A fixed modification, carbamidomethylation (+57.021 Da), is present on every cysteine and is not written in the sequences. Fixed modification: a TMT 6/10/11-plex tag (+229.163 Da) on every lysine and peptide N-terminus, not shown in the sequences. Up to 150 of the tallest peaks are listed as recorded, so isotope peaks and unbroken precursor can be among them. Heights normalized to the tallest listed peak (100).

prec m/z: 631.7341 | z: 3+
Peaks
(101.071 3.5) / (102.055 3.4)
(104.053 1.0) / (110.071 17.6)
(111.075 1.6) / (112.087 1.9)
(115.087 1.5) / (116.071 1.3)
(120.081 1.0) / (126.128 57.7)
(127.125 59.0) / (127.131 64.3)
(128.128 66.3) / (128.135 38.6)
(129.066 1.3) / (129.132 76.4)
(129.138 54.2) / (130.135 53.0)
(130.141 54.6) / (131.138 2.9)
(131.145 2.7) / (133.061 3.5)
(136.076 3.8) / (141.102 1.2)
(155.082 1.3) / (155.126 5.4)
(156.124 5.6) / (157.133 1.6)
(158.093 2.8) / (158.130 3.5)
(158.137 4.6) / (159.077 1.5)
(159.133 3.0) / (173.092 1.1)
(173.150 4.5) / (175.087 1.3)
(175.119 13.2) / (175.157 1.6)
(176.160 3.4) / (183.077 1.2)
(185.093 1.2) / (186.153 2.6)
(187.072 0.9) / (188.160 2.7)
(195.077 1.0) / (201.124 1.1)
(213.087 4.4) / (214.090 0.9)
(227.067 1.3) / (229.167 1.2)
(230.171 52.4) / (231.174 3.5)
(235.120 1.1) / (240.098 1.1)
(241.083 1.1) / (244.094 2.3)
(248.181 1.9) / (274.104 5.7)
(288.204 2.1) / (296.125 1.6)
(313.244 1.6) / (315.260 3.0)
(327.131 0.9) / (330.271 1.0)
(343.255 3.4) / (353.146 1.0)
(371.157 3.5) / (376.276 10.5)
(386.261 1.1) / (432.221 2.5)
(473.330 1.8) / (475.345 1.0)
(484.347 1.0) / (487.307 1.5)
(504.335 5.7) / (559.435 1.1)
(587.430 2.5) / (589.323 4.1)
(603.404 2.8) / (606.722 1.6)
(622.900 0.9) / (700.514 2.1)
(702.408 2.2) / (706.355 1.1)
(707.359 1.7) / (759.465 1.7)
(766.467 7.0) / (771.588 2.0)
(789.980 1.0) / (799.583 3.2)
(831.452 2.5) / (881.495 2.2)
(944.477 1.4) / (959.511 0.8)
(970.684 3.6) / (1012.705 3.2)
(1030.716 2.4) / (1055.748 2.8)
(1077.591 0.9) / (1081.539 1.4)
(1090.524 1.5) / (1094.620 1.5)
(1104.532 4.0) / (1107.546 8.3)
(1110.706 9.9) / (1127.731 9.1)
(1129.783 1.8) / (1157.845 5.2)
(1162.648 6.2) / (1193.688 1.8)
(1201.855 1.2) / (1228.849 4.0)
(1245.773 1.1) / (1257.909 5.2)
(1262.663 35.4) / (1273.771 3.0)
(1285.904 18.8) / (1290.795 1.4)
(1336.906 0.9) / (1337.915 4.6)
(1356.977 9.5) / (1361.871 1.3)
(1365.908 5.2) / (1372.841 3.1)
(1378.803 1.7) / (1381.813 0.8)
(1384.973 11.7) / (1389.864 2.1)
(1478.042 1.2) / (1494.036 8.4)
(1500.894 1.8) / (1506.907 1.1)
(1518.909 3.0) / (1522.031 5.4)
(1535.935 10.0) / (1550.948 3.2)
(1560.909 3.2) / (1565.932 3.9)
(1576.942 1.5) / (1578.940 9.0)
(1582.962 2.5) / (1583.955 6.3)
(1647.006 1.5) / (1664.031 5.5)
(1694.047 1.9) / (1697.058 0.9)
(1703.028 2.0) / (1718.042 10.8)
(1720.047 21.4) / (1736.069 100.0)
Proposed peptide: IKVGRDYVQK
Chance of being right: 90%
Mods: only the fixed ones
Precursor error: -0.6 ppm
Explained intensity: 58%
Cleavages seen: 8 of 9
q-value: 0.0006
Observed mass: 1892.180 Da
Order not fixed by the main ion series: G4-R5
Fragment annotation: imm(Q) = 101.071, imm(R-NH3) = 112.087, reporter = 126.128, reporter = 127.125, reporter = 127.131, reporter = 128.128, reporter = 128.135, reporter = 129.132, reporter = 129.138, reporter = 130.135, reporter = 130.141, reporter = 131.138, reporter = 131.145, imm(Y) = 136.076, whole tag = 230.171, whole tag+i = 231.174, a1 = 315.260, b1 = 343.255, y1 = 376.276, y2-NH3 = 487.307, y2 = 504.335, y3 = 603.404, b2 = 700.514, b9^2 = 759.465, y4 = 766.467, a3 = 771.588, b3 = 799.583, y5 = 881.495, b5 = 1012.705, y7-NH3 = 1077.591, y7 = 1094.620, b6-NH3 = 1110.706, b6 = 1127.731, y8 = 1193.688, b7-NH3 = 1273.771, b7 = 1290.795, a8 = 1361.871, b8-NH3 = 1372.841, b8 = 1389.864, b9-NH3 = 1500.894, y9 = 1550.948

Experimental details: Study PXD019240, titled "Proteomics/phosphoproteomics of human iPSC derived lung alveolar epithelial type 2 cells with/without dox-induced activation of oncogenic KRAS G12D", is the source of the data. The sample under study is from Homo sapiens. The sample: strain: iPSC line with NKX2-1 GFP and SFTPC tdTomato reporters; material: iPSC-derived alveolar epithelial type 2 cells; genotype: doxycycline-inducible KRAS G12D in AAVS1; extract: whole proteome; tmt mix: doxycycline vs vehicle. Enzyme used for proteolysis: trypsin. Measured on Q Exactive HF-X. Charge deconvolution was applied to those fragments whose charge was readable.